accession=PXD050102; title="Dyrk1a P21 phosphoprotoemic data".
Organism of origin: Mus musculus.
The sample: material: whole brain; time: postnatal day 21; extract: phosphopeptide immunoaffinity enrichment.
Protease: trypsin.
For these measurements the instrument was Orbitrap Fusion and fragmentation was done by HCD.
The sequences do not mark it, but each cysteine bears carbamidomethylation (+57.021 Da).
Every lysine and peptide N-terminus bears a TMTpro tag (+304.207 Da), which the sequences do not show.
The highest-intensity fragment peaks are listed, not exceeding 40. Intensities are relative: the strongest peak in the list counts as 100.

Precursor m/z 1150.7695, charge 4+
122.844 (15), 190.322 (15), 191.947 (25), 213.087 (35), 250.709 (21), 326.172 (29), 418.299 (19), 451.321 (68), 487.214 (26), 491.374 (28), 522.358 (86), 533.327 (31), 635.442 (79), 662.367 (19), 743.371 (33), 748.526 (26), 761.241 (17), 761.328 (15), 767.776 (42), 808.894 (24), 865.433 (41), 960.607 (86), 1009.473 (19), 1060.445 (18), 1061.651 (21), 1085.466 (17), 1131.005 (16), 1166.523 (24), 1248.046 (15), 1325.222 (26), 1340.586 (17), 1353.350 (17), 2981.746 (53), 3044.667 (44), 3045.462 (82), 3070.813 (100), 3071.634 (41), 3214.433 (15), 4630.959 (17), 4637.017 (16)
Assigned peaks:
213.087  int PD
326.172  int PDI
418.299  b1
451.321  y1
522.358  y2
533.327  b2
635.442  y3
662.367  b3
743.371  b10^2+
748.526  y4
808.894  b11^2+
865.433  b12^2+
960.607  y6
1061.651  y7
1131.005  b17^2+
1166.523  b18^2+
1248.046  b19^2+
Putative IDs:
#1 IDEPNTPYHNMIGDDEDAYSDS[Phospho]EGNEVM[Oxidation]TPDILAK	35%
#2 IDEPNTPYHNMIGDDEDAY[Phospho]SDSEGNEVM[Oxidation]TPDILAK	30%
#3 IDEPNTPYHNMIGDDEDAYS[Phospho]DSEGNEVM[Oxidation]TPDILAK	20%
#4 another sequence or form	15%
Neutral mass: 4599.049 Da